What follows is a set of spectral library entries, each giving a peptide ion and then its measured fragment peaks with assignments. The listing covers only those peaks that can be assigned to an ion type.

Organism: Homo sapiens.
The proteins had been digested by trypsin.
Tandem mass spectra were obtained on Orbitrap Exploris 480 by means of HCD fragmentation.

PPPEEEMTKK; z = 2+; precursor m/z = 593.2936
101.107[1.1] = K immonium | 129.102[27.4] = y1-H2O
130.086[8.9] = y1-NH3 | 147.113[18.4] = y1
167.118[7.5] = a2 | 195.113[9.2] = b2
199.108[1.8] = internal PE-CO | 227.103[2.2] = internal PE
230.150[4.0] = internal TK | 275.208[4.1] = y2
356.145[1.5] = internal PEE | 376.256[2.3] = y3
421.208[1.2] = b4 | 453.197[1.6] = internal PPEE
485.188[2.0] = internal PEEE | 487.237[2.2] = y8-H2O²⁺
496.242[24.7] = y8²⁺ | 507.296[2.4] = y4
511.236[1.0] = b9-H2O²⁺ | 535.763[8.5] = y9-H2O²⁺
544.768[100.0] = y9²⁺ | 550.252[2.0] = b5
582.241[2.6] = internal PPEEE | 584.289[3.0] = parent-H2O²⁺
616.230[2.1] = internal PEEEM | 636.339[2.3] = y5
679.293[2.9] = b6 | 713.281[2.9] = internal PPEEEM
717.276[2.2] = internal PEEEMT | 765.381[4.7] = y6
810.334[3.1] = b7 | 893.370[3.4] = b8-H2O
894.431[5.0] = y7 | 911.381[3.2] = b8
973.465[2.7] = y8-H2O | 991.476[45.2] = y8
1039.476[5.4] = b9 | 1070.513[1.0] = y9-H2O
1088.529[18.4] = y9
Certainty: almost certain, 99%

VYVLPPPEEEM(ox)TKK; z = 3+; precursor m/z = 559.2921
102.055[1.8] = E immonium | 129.102[14.7] = y1-H2O
130.086[3.1] = y1-NH3 | 136.076[59.6] = Y immonium
147.113[7.2] = y1 | 167.118[2.7] = internal PP-CO
183.149[8.3] = internal LP-CO | 185.165[9.3] = internal VL-CO
195.113[5.6] = internal PP | 211.144[7.3] = internal LP
213.160[5.8] = internal VL | 227.103[1.5] = internal PE
235.144[66.6] = a2 | 263.139[65.4] = b2
275.208[2.1] = y2 | 362.207[16.2] = b3
376.223[2.9] = internal YVL | 421.208[1.5] = internal PPPE
472.242[4.0] = y8-CH4SO²⁺ | 475.291[2.8] = b4
504.239[16.2] = y8²⁺ | 520.766[14.2] = y9-CH4SO²⁺
523.289[1.8] = y4 | 543.759[4.3] = y9-H2O²⁺
550.248[1.5] = internal PPPEE | 552.766[61.8] = y9²⁺
569.293[20.3] = y10-CH4SO²⁺ | 592.286[4.0] = y10-H2O²⁺
601.292[100.0] = y10²⁺ | 652.335[1.9] = y5
657.835[4.4] = y11²⁺ | 679.296[1.5] = internal PPPEEE
781.378[2.6] = y6 | 910.419[3.1] = y7
943.474[7.8] = y8-CH4SO | 1007.471[22.2] = y8
1040.527[8.6] = y9-CH4SO | 1086.522[1.5] = y9-H2O
1104.524[25.8] = y9 | 1137.576[4.0] = y10-CH4SO
1201.577[8.8] = y10
Certainty: almost certain, 99%

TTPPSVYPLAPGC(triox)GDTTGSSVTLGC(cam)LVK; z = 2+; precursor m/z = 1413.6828
147.113[4.9] = y1 | 195.113[3.8] = internal PP
246.182[9.0] = y2 | 261.124[4.0] = internal YP
266.151[4.4] = internal PSV-H2O | 282.145[33.5] = b3-H2O
282.181[11.1] = internal PLA | 284.161[4.3] = internal PSV
331.144[9.7] = internal LGC(cam) | 359.266[7.5] = y3
381.213[53.2] = internal PPSV | 430.213[5.5] = internal GC(cam)LV
445.244[14.4] = internal YPLA | 447.224[6.5] = internal PSVY
478.125[9.4] = internal PGC(triox)GD | 519.296[11.7] = y4
544.276[100.0] = internal PPSVY | 555.314[6.4] = a6
565.298[30.5] = b6-H2O | 576.317[87.6] = y5
579.171[11.0] = internal PGC(triox)GDT | 583.308[37.4] = b6
689.402[37.4] = y6 | 718.376[13.0] = a7
728.359[46.2] = b7-H2O | 746.371[53.4] = b7
790.449[85.6] = y7 | 889.519[20.5] = y8
938.500[9.8] = b9-H2O | 956.510[20.3] = b9
976.552[28.7] = y9 | 999.554[6.3] = a10
1009.535[41.1] = b10-H2O | 1027.546[61.4] = b10
1063.582[19.1] = y10 | 1120.604[59.2] = y11
1221.652[36.0] = y12 | 1322.699[34.4] = y13
1437.727[16.4] = y14 | 1494.748[51.8] = y15
1645.740[7.0] = y16 | 1781.800[6.3] = y18-H2O
1799.816[44.8] = y18 | 1870.840[8.1] = y19
2081.005[7.5] = y21
Certainty: highly likely, 90%

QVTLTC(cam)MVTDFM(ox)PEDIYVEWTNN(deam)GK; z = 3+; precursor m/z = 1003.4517
104.053[7.2] = M immonium | 120.081[100.0] = F immonium
130.086[4.8] = y1-NH3 | 136.076[13.7] = Y immonium
159.092[11.9] = W immonium | 183.113[15.1] = internal VT-H2O
199.108[14.1] = internal PE-CO | 200.140[27.9] = a2
201.124[6.2] = internal VT | 204.135[20.7] = y2
210.124[5.8] = b2-H2O | 215.140[5.0] = internal TL
217.082[9.6] = internal TD | 227.103[23.4] = internal PE
228.134[19.4] = b2 | 277.155[6.4] = internal IY
295.112[5.2] = internal FM(ox) | 311.172[9.3] = b3-H2O
312.156[8.5] = b3-NH3 | 319.163[9.2] = y3
329.183[14.9] = b3 | 342.130[95.7] = internal PED
364.151[13.0] = internal TDF | 391.147[6.2] = internal C(cam)MV
392.182[7.0] = internal DIY | 410.138[8.7] = internal DFM(ox)
416.178[7.1] = y4-NH3 | 424.258[6.9] = b4-H2O
425.239[6.6] = b4-NH3 | 433.203[27.8] = y4
442.266[10.1] = b4 | 447.189[7.3] = internal MVTD
455.214[26.1] = internal PEDI | 511.187[16.0] = internal TDFM(ox)
525.303[10.2] = b5-H2O | 526.289[10.7] = b5-NH3
534.252[36.9] = y5 | 543.316[4.6] = b5
618.276[16.9] = internal PEDIY | 685.336[7.2] = b6-H2O
686.325[7.9] = b6-NH3 | 702.325[5.9] = y6-H2O
703.341[12.1] = b6 | 717.346[11.2] = internal PEDIYV
720.333[57.5] = y6 | 783.360[18.6] = y13²⁺
816.374[15.7] = b7-H2O | 817.367[7.9] = b7-NH3
831.365[10.6] = y7-H2O | 834.385[27.5] = b7
849.374[69.9] = y7 | 856.878[6.1] = y14²⁺
915.444[14.7] = b8-H2O | 916.435[9.8] = b8-NH3
933.457[16.9] = b8 | 948.442[55.6] = y8
1016.481[5.9] = b9-H2O | 1034.499[4.8] = b9
1111.506[59.5] = y9 | 1131.525[13.6] = b10-H2O
1149.530[29.9] = b10 | 1224.587[15.8] = y10
1278.584[5.5] = b11-H2O | 1296.597[9.7] = b11
1339.621[20.0] = y11 | 1426.614[6.0] = b12-NH3
1443.629[12.6] = b12 | 1468.663[5.7] = y12
1547.695[4.5] = y13-H2O | 1565.714[67.7] = y13
Certainty: almost certain, 99%